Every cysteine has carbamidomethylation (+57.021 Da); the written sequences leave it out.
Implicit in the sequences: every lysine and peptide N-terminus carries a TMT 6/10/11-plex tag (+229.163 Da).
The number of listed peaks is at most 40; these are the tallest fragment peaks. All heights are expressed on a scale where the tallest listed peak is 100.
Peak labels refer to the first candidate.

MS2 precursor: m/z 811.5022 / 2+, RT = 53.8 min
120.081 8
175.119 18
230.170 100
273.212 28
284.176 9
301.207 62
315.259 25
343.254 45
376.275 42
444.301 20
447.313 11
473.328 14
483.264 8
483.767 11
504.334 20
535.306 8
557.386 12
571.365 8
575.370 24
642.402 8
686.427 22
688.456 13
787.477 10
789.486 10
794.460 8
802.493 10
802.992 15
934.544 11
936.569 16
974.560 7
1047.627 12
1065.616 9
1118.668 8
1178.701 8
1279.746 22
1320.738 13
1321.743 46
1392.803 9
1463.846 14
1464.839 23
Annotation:
120.081,Imm-F
230.170,tag ion
315.259,a1
343.254,b1
376.275,y1
444.301,b2
504.334,y2
557.386,b3
575.370,y3
686.427,b4
688.456,y4
787.477,b5
802.493,p-18(2+)
802.992,p-17(2+)
934.544,b6
936.569,y6
1047.627,b7
1065.616,y7
1118.668,b8
1178.701,y8
1279.746,y9
Shortlist:
1. ITLETFLAQK	99%
Explained intensity: 59%
Cleavages seen: 9 of 9
Protein match: Translation initiation factor IF-2 (infB, A0A6P1ZGM7)
Residues: 758-767
Protein's organism: Oceanidesulfovibrio marinus
Measured neutral mass: 1620.990 Da

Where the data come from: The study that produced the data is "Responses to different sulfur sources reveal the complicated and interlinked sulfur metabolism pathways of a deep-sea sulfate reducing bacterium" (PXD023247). Origin (species): Oceanidesulfovibrio marinus. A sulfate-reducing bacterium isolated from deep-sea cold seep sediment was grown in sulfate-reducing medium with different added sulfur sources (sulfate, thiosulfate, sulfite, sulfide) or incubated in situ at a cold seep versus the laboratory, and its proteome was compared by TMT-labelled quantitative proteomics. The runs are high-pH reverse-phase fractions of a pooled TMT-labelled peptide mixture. Recorded for this sample: run type: fraction series; strain: CS1; material: cells. The sample was digested using trypsin. Acquired on Q Exactive Plus with HCD.